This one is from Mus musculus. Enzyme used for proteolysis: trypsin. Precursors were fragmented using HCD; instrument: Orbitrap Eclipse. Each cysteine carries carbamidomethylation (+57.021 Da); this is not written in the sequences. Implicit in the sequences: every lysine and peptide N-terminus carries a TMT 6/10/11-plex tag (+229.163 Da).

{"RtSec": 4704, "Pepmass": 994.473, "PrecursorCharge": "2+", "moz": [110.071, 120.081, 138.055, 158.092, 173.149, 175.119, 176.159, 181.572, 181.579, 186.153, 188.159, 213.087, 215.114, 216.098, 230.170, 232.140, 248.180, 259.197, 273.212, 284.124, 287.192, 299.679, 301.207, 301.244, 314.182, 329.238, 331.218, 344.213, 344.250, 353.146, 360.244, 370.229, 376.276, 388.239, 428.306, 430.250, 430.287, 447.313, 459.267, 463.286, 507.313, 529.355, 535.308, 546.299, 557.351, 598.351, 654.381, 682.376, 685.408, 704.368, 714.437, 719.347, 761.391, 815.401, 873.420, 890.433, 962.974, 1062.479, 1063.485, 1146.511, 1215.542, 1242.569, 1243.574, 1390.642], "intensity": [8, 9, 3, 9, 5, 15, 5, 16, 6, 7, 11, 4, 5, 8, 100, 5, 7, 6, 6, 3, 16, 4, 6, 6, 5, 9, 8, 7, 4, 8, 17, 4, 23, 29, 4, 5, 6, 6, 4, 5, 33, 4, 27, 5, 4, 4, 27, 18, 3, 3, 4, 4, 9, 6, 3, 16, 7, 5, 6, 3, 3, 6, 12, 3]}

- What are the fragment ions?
  120.081 imm. F | 158.092 y1-NH3 | 175.119 y1 | 215.114 y2-NH3 | 216.098 int(GAS) | 230.170 tag ion | 232.140 y2 | 259.197 a1 | 287.192 b1 | 314.182 y3-NH3 | 360.244 a2 | 370.229 b2-H2O | 388.239 b2 | 459.267 y4 | 507.313 a3 | 535.308 b3 | 546.299 y5 | 654.381 a4 | 682.376 b4 | 704.368 y7 | 761.391 y8 | 890.433 y9 | 1062.479 y11 | 1063.485 y11 13C | 1242.569 y13-CH4SO

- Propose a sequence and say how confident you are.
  {"GTFFPM[+15.9949]GDEGASSQVGR": 0.99}

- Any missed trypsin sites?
  No, none.

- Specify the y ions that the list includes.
  y1, y2, y4, y5, y7, y8, y9 and y11.

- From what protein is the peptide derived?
  Protein deacetylase HDAC6 (Hdac6, Q9Z2V5), residues 676 to 692.